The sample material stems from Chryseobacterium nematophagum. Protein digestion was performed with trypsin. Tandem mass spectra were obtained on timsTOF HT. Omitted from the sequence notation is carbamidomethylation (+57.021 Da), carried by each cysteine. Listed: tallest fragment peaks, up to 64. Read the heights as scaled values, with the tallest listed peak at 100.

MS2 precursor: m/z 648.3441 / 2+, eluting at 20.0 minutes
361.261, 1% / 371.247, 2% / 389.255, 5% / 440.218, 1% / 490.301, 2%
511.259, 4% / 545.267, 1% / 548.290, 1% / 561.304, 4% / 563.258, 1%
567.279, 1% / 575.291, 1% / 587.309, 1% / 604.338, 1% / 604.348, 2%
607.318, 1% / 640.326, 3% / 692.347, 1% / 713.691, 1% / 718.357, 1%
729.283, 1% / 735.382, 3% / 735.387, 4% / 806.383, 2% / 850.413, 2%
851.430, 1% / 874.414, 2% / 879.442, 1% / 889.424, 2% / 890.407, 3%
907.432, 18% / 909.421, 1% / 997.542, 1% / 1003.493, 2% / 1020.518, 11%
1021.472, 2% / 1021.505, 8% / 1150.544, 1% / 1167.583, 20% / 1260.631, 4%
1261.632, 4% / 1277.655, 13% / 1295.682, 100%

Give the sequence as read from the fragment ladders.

The precursor at m/z 648.3441 with charge 2+ has a neutral mass of 1294.674 Da.

The y-ion series, read from the C-terminus, with a start of 19.018 (water plus a proton):
y? 490.301: +471.283 = an unread stretch
y? 604.338: +114.037 = N
y? 735.382: +131.044 = M
y? 850.413: +115.031 = D
y? 1020.518: +170.105 = a gap that may be A + V, or G + L/I (this step gives no order)
y? 1167.583: +147.065 = F
MH+ minus the last y ion: 128.10 = K

b-ion ladder, read starting at the N-terminus, from a single proton (1.007):
b? 389.255: +388.248 = an unread stretch
b? 561.304: +172.049 = a gap that may be D + G (this step gives no order)
b? 692.347: +131.043 = M
b? 806.383: +114.036 = N
b? 907.432: +101.049 = T
b? 1021.472: +114.040 = N
Beyond the last b ion, up to the whole peptide (MH+, less water): 256.20 = perhaps K + K

Between the cleavages of b 389.255 and y 1020.518, by the precursor mass: 113.08 = L/I
Between the cleavages of b 389.255 and y 850.413, by the precursor mass: 57.02 = G

That gives KFLGDMNTN<gap 256.20>; these steps do not settle the rest. I and L are not distinguished.

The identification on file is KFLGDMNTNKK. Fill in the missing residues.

256.20: KK, 256.190 by calculation
The peptide's calculated mass is 1294.670 Da.

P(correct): 99%
Labelled peaks: prec (1295.682); y10 (1167.583); b8 (907.432); y9 (1020.518); b3 (389.255); b5 (561.304); b8-NH3 (890.407); y6 (735.382); b7 (806.383); y7 (850.413); b9 (1021.472); y4 (490.301); y9-NH3 (1003.493); b8-H2O (889.424); b3-H2O (371.247); b6 (692.347); b10(2+) (575.291); a3 (361.261); y5 (604.338); y5-NH3 (587.309); a8 (879.442); y6-NH3 (718.357); y10-NH3 (1150.544)